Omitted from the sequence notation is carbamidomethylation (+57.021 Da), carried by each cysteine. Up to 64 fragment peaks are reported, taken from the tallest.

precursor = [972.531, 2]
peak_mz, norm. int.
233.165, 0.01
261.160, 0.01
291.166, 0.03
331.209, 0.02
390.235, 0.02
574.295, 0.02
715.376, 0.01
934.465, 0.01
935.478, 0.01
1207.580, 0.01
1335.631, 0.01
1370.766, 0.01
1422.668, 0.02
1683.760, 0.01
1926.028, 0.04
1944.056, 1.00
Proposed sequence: RLEIYLEPLKDAGDGVR
Confidence in the match: low, 60%
Other contenders: something else [low, 40%]
Precursor neutral mass: 1943.047 Da
Explained peaks: y3 = 331.209; y6 = 574.295; b11 = 1370.766; precursor = 1944.056

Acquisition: The sample was sourced from Homo sapiens. Conditions of this sample: strain: HCT116; material: cells; treatment: DSP crosslinking; extract: immunoprecipitation, on-bead tryptic digest. The digestion used trypsin. Measurements were performed with Q Exactive Plus as the instrument. The peak lists were processed by MaxQuant, which moves fragments of known charge to their 1+ m/z.